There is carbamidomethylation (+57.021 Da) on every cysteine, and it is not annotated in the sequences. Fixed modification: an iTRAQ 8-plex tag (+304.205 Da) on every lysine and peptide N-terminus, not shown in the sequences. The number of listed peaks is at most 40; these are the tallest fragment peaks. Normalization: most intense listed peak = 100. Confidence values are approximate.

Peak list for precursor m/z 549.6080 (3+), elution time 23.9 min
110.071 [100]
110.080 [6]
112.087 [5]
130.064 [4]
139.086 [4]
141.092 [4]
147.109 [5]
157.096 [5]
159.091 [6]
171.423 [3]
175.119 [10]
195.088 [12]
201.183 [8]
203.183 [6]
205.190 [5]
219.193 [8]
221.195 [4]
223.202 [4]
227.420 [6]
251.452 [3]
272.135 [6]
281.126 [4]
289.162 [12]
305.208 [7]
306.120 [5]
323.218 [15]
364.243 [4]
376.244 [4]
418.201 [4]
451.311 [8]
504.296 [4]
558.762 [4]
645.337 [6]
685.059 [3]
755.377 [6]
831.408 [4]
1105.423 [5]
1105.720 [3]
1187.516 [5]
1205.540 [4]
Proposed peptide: HGESTWNLENR, very high
Calculated monoisotopic mass: 1645.8115 Da; Error: -5.7 ppm; Backbone bonds with an ion: 7 of 10; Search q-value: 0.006; Order not fixed by the main ion series: G2-T5
Peaks accounted for: 110.071 = imm. H, 112.087 = imm. R-NH3, 159.091 = imm. W, 175.119 = y1, 272.135 = y2-NH3, 289.162 = y2, 418.201 = y3, 558.762 = b7++, 645.337 = y5, 831.408 = y6, 1205.540 = y10

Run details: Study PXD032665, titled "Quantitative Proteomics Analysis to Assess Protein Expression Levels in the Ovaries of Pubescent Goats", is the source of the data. The specimen is from Capra hircus. Experimental condition: strain: Anhui white goat; material: ovary; itraq mix: prepubertal and pubertal ovaries. enzyme=trypsin. The mass spectrometer used for acquisition was Q Exactive HF.